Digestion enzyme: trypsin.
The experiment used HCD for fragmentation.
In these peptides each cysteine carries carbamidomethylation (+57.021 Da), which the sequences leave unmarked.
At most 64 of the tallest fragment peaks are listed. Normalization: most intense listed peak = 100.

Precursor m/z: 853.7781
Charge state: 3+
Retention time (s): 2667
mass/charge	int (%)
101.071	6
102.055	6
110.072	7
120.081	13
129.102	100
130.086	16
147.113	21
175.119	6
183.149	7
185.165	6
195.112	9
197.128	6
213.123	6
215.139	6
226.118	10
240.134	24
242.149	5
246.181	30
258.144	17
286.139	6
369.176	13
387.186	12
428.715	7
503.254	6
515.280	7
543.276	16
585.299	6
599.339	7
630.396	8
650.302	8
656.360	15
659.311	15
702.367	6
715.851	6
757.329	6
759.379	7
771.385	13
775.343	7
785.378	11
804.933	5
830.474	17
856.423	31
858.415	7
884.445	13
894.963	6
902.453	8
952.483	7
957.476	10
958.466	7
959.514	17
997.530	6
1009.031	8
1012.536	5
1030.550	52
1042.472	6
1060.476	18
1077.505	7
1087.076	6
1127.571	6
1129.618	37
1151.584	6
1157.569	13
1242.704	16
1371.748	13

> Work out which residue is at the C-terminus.
That is lysine (K).

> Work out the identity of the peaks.
m/z 147.113: y1+ +K
m/z 246.181: y2+ +V
m/z 630.396: y5+ +RLD
m/z 830.474: y7+ +AE
m/z 959.514: y8+ +E
m/z 1030.550: y9+ +A
m/z 1129.618: y10+ +V
m/z 1242.704: y11+ +I
m/z 1371.748: y12+ +E
m/z 894.963: y16++
m/z 952.483: y17++ +D
m/z 1009.031: y18++ +I
m/z 1087.076: y20++ +GV
m/z 1151.584: y21++ +E
m/z 258.144: b2+ +KE
m/z 387.186: b3+ +E
m/z 543.276: b5+ +GV
m/z 656.360: b6+ +I
m/z 771.385: b7+ +D
m/z 858.415: b8+ +S
m/z 1060.476: b10+ +SD
m/z 659.311: b12++ +KE
m/z 715.851: b13++ +I
m/z 1157.569: b21++
m/z 129.102: y1-H2O+
m/z 130.086: y1-NH3+
m/z 1012.536: y9-H2O+
m/z 240.134: b2-H2O+
m/z 369.176: b3-H2O+
m/z 1042.472: b10-H2O+
m/z 650.302: b12-H2O++
m/z 856.423: b16-H2O++
m/z 515.280: a5+
m/z 286.139: internal-EGV
m/z 102.055: imm(E)

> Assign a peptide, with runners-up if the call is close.
KEEGVIDSSDKEIVAEAERLDVK [firm]

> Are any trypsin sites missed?
3 missed: after K1, K11 and R19.